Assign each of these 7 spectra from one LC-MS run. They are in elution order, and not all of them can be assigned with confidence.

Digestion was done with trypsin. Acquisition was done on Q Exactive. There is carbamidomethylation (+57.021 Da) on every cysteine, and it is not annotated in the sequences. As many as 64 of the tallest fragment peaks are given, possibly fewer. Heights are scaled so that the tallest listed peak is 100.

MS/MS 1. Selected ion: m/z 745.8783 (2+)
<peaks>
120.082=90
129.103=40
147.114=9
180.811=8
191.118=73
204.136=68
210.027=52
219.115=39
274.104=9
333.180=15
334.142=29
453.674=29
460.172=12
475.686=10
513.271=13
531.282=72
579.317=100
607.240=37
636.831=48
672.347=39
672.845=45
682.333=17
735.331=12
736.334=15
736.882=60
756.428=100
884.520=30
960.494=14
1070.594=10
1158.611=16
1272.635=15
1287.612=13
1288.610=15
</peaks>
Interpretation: FADSGEKPKPTEGK - very strong, 99%
Interpreted peaks:
<peaks>
120.082=90 = immonium F
129.103=40 = y1-H2O
147.114=9 = y1
180.811=8 = ?
191.118=73 = a2
204.136=68 = y2
210.027=52 = ?
219.115=39 = b2
274.104=9 = ADS internal
333.180=15 = y3
334.142=29 = b3
453.674=29 = ?
460.172=12 = ?
475.686=10 = ?
513.271=13 = y5-H2O
531.282=72 = y5
579.317=100 = y11 2+
607.240=37 = b6
636.831=48 = y12 2+
672.347=39 = y13 2+
672.845=45 = y13 2+ M+1
682.333=17 = ?
735.331=12 = b7
736.334=15 = ?
736.882=60 = parent-H2O 2+
756.428=100 = y7
884.520=30 = y8
960.494=14 = b9
1070.594=10 = y10
1158.611=16 = ?
1272.635=15 = y12
1287.612=13 = b12
1288.610=15 = b12 M+1
</peaks>

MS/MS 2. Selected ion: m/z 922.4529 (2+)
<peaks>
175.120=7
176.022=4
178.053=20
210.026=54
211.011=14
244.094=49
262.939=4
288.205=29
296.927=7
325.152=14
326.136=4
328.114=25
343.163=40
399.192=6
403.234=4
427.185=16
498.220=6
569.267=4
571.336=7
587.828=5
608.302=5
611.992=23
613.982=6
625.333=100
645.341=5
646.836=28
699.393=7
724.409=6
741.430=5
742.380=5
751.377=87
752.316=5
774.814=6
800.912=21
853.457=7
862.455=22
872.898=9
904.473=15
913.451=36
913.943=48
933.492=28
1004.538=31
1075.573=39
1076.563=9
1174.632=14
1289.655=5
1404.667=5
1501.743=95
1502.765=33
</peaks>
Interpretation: QDVPDDVAAAYQGNRPK - very strong, 99%
Interpreted peaks:
<peaks>
175.120=7 = ?
176.022=4 = ?
178.053=20 = ?
210.026=54 = ?
211.011=14 = ?
244.094=49 = b2
262.939=4 = ?
288.205=29 = ?
296.927=7 = ?
325.152=14 = b3-H2O
326.136=4 = b3-NH3
328.114=25 = PDD internal
343.163=40 = b3
399.192=6 = ?
403.234=4 = ?
427.185=16 = DVPD internal
498.220=6 = PDDVA internal
569.267=4 = ?
571.336=7 = y5
587.828=5 = y11 2+
608.302=5 = ?
611.992=23 = ?
613.982=6 = ?
625.333=100 = ?
645.341=5 = y12 2+
646.836=28 = ?
699.393=7 = y6
724.409=6 = ?
741.430=5 = ?
742.380=5 = y14-H2O 2+
751.377=87 = y14 2+
752.316=5 = b7-NH3
774.814=6 = ?
800.912=21 = y15 2+
853.457=7 = ?
862.455=22 = y7
872.898=9 = ?
904.473=15 = ?
913.451=36 = parent-H2O 2+
913.943=48 = parent-NH3 2+
933.492=28 = y8
1004.538=31 = y9
1075.573=39 = y10
1076.563=9 = ?
1174.632=14 = y11
1289.655=5 = y12
1404.667=5 = y13
1501.743=95 = y14
1502.765=33 = ?
</peaks>

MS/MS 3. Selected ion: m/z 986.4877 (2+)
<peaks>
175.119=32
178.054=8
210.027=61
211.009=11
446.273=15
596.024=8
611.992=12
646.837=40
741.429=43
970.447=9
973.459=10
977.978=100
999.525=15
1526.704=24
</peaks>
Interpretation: NREVMGATNPANAAEGTIR - weak, 60%; else other - weak, 40%
Interpreted peaks:
<peaks>
175.119=32 = y1
178.054=8 = ?
210.027=61 = ?
211.009=11 = ?
446.273=15 = y4
596.024=8 = ?
611.992=12 = ?
646.837=40 = ?
741.429=43 = ?
970.447=9 = ?
973.459=10 = b9
977.978=100 = parent-NH3 2+
999.525=15 = y10
1526.704=24 = b15
</peaks>

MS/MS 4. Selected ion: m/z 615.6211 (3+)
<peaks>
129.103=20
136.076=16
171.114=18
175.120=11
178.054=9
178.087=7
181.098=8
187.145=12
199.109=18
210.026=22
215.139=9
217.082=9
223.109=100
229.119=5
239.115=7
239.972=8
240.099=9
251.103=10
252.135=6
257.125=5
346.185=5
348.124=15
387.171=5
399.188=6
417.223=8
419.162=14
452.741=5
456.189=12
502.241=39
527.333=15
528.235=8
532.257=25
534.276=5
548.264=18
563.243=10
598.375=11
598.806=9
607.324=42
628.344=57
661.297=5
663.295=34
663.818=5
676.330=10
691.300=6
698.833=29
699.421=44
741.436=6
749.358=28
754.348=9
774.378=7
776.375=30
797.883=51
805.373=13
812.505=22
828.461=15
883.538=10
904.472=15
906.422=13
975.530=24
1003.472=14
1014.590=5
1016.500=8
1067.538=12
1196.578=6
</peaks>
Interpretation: SYPTAEEYKLDMANGR - very strong, 99%
Interpreted peaks:
<peaks>
129.103=20 = ?
136.076=16 = immonium Y
171.114=18 = ?
175.120=11 = y1
178.054=9 = ?
178.087=7 = ?
181.098=8 = ?
187.145=12 = ?
199.109=18 = ?
210.026=22 = ?
215.139=9 = ?
217.082=9 = ?
223.109=100 = a2
229.119=5 = ?
239.115=7 = ?
239.972=8 = ?
240.099=9 = ?
251.103=10 = b2
252.135=6 = ?
257.125=5 = ?
346.185=5 = y3
348.124=15 = ?
387.171=5 = ?
399.188=6 = PTAE internal
417.223=8 = y4
419.162=14 = ?
452.741=5 = y8 2+
456.189=12 = ?
502.241=39 = ?
527.333=15 = ?
528.235=8 = PTAEE internal
532.257=25 = y14 3+
534.276=5 = y9 2+
548.264=18 = y5
563.243=10 = ?
598.375=11 = ?
598.806=9 = ?
607.324=42 = ?
628.344=57 = ?
661.297=5 = ?
663.295=34 = y6
663.818=5 = ?
676.330=10 = ?
691.300=6 = PTAEEY internal
698.833=29 = y12 2+
699.421=44 = ?
741.436=6 = ?
749.358=28 = y13 2+
754.348=9 = ?
774.378=7 = ?
776.375=30 = y7
797.883=51 = y14 2+
805.373=13 = ?
812.505=22 = ?
828.461=15 = ?
883.538=10 = ?
904.472=15 = y8
906.422=13 = ?
975.530=24 = ?
1003.472=14 = ?
1014.590=5 = ?
1016.500=8 = ?
1067.538=12 = y9
1196.578=6 = y10
</peaks>
Probable co-eluting peptide: LDPTELADSDR/2 at m/z 616.30, with 229.119 b2, 563.243 y5, 676.330 y6, 805.373 y7, 906.422 y8, 1003.472 y9

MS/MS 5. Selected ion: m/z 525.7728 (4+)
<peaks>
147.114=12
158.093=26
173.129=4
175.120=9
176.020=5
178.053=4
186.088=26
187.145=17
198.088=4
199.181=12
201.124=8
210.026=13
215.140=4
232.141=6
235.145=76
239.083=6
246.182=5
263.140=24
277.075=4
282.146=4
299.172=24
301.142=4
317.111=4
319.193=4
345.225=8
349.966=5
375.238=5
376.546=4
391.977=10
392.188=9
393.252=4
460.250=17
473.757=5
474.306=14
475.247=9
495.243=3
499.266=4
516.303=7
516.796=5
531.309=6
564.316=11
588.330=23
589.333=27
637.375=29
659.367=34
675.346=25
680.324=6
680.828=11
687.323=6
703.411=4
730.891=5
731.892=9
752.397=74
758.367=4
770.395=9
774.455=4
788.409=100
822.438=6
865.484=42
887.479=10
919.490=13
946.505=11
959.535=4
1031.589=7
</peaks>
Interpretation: NREVMGATNPANAAEGTIRK - strong, 90%
Interpreted peaks:
<peaks>
147.114=12 = y1
158.093=26 = ?
173.129=4 = ?
175.120=9 = ?
176.020=5 = ?
178.053=4 = ?
186.088=26 = ?
187.145=17 = ?
198.088=4 = ?
199.181=12 = ?
201.124=8 = ?
210.026=13 = ?
215.140=4 = ?
232.141=6 = ?
235.145=76 = y6 3+
239.083=6 = ?
246.182=5 = ?
263.140=24 = ?
277.075=4 = ?
282.146=4 = ?
299.172=24 = ?
301.142=4 = ?
317.111=4 = ?
319.193=4 = ?
345.225=8 = ?
349.966=5 = ?
375.238=5 = ?
376.546=4 = y11 3+
391.977=10 = ?
392.188=9 = ?
393.252=4 = ?
460.250=17 = ?
473.757=5 = ?
474.306=14 = ?
475.247=9 = ?
495.243=3 = ?
499.266=4 = b4
516.303=7 = ?
516.796=5 = ?
531.309=6 = ?
564.316=11 = y11 2+
588.330=23 = ?
589.333=27 = ?
637.375=29 = ?
659.367=34 = ?
675.346=25 = ?
680.324=6 = ?
680.828=11 = ?
687.323=6 = b6
703.411=4 = y6
730.891=5 = ?
731.892=9 = ?
752.397=74 = ?
758.367=4 = b7
770.395=9 = ?
774.455=4 = y7
788.409=100 = ?
822.438=6 = ?
865.484=42 = ?
887.479=10 = ?
919.490=13 = ?
946.505=11 = ?
959.535=4 = y9
1031.589=7 = ?
</peaks>
Probable co-eluting peptide: NAIYDVVTR/2 at m/z 525.78, with 175.120 y1, 186.088 b2, 299.172 b3, 375.238 y3, 474.306 y4, 589.333 y5, 752.397 y6, 865.484 y7

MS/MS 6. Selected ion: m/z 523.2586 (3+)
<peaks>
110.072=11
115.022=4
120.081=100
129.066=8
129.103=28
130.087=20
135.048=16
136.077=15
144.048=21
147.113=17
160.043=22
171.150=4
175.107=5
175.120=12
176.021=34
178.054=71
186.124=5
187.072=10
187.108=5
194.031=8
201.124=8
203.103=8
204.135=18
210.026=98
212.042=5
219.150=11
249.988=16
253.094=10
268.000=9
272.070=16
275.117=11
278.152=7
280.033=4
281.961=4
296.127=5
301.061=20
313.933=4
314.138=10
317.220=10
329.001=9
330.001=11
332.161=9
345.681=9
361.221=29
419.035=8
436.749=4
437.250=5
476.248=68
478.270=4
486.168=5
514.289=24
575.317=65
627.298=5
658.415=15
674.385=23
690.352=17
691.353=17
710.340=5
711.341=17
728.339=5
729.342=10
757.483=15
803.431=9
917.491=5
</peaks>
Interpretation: TTFTAEGGEVVDSVR - very strong, 99%
Interpreted peaks:
<peaks>
110.072=11 = ?
115.022=4 = ?
120.081=100 = immonium F
129.066=8 = ?
129.103=28 = ?
130.087=20 = ?
135.048=16 = ?
136.077=15 = ?
144.048=21 = ?
147.113=17 = ?
160.043=22 = ?
171.150=4 = ?
175.107=5 = a2
175.120=12 = y1
176.021=34 = ?
178.054=71 = ?
186.124=5 = ?
187.072=10 = ?
187.108=5 = ?
194.031=8 = ?
201.124=8 = ?
203.103=8 = b2
204.135=18 = ?
210.026=98 = ?
212.042=5 = ?
219.150=11 = ?
249.988=16 = ?
253.094=10 = ?
268.000=9 = ?
272.070=16 = ?
275.117=11 = ?
278.152=7 = ?
280.033=4 = ?
281.961=4 = ?
296.127=5 = ?
301.061=20 = ?
313.933=4 = ?
314.138=10 = ?
317.220=10 = ?
329.001=9 = ?
330.001=11 = ?
332.161=9 = b3-H2O
345.681=9 = ?
361.221=29 = y3
419.035=8 = ?
436.749=4 = ?
437.250=5 = ?
476.248=68 = y4
478.270=4 = ?
486.168=5 = ?
514.289=24 = ?
575.317=65 = y5
627.298=5 = ?
658.415=15 = ?
674.385=23 = y6
690.352=17 = ?
691.353=17 = ?
710.340=5 = ?
711.341=17 = ?
728.339=5 = ?
729.342=10 = ?
757.483=15 = ?
803.431=9 = y7
917.491=5 = ?
</peaks>

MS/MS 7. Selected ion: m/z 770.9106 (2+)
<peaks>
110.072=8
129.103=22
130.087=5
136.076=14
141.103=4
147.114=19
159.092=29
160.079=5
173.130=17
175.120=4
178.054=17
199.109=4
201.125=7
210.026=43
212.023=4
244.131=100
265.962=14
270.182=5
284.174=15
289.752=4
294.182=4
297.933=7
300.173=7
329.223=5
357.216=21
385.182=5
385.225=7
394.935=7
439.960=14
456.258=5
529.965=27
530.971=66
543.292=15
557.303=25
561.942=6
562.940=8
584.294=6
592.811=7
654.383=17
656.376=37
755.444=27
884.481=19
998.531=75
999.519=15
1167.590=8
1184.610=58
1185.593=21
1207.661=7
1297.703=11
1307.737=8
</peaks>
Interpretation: SGVLWNEVVTATHK - very strong, 99%
Interpreted peaks:
<peaks>
110.072=8 = immonium H
129.103=22 = y1-H2O
130.087=5 = y1-NH3
136.076=14 = ?
141.103=4 = ?
147.114=19 = y1
159.092=29 = immonium W
160.079=5 = ?
173.130=17 = VT-CO internal
175.120=4 = ?
178.054=17 = ?
199.109=4 = ?
201.125=7 = VT internal
210.026=43 = ?
212.023=4 = ?
244.131=100 = b3
265.962=14 = ?
270.182=5 = GVL internal
284.174=15 = y2
289.752=4 = ?
294.182=4 = ?
297.933=7 = ?
300.173=7 = LW internal
329.223=5 = a4
357.216=21 = b4
385.182=5 = ?
385.225=7 = y3
394.935=7 = ?
439.960=14 = ?
456.258=5 = y4
529.965=27 = ?
530.971=66 = ?
543.292=15 = b5
557.303=25 = y5
561.942=6 = ?
562.940=8 = ?
584.294=6 = y10-NH3 2+
592.811=7 = y10 2+
654.383=17 = ?
656.376=37 = y6
755.444=27 = y7
884.481=19 = y8
998.531=75 = y9
999.519=15 = ?
1167.590=8 = y10-NH3
1184.610=58 = y10
1185.593=21 = ?
1207.661=7 = ?
1297.703=11 = y11
1307.737=8 = ?
</peaks>